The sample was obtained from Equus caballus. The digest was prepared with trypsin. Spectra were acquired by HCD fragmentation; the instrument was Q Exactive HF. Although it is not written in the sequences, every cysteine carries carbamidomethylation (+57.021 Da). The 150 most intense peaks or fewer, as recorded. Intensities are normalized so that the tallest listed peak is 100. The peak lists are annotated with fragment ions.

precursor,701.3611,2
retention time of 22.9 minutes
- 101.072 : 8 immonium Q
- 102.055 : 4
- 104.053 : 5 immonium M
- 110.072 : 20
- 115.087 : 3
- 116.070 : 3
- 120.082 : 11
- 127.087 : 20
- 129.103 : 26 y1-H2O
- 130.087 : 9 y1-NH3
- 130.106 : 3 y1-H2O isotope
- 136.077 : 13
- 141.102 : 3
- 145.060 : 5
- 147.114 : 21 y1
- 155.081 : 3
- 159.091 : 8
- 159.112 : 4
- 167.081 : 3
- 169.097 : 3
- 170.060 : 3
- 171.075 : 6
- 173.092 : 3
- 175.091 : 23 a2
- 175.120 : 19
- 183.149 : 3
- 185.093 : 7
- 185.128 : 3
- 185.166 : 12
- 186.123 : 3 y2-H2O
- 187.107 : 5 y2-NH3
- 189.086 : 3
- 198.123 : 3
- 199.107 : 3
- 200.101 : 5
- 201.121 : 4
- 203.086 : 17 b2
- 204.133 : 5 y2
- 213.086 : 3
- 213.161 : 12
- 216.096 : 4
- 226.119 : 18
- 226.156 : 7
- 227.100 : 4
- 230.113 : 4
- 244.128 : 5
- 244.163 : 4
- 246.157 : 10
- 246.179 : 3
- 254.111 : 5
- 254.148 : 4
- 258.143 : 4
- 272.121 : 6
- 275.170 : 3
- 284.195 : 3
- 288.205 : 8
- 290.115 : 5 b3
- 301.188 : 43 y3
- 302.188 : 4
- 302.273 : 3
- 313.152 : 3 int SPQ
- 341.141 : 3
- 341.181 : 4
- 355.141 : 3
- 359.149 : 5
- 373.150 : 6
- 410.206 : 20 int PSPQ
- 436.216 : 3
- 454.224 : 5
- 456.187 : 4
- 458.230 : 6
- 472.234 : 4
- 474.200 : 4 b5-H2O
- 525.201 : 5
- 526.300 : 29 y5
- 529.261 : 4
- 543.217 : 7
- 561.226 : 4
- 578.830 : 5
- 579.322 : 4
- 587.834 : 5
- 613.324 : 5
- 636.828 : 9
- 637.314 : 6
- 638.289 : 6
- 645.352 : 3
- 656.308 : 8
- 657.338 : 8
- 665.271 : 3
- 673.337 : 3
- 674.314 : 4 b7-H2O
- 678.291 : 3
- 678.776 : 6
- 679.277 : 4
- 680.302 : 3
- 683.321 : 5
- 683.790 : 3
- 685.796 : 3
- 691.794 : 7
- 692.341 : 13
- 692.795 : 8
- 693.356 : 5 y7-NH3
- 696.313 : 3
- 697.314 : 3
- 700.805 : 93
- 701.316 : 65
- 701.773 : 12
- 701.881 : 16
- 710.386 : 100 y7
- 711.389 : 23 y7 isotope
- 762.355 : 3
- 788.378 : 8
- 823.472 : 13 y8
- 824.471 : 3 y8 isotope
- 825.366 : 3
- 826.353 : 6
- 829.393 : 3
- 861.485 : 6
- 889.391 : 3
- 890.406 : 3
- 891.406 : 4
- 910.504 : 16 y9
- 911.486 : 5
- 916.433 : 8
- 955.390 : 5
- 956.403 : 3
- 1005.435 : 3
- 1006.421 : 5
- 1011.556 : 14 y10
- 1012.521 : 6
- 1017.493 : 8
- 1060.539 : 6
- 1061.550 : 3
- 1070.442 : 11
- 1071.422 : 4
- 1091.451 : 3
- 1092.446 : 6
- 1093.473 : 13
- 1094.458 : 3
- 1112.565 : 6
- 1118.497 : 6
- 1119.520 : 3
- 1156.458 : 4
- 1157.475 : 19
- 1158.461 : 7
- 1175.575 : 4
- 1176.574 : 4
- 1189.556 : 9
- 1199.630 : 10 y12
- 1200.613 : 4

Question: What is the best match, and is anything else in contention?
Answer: AMSTTSIPSPQPGK (99%)

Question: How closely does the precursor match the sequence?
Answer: Expected m/z 701.3558; deviation +7.6 ppm.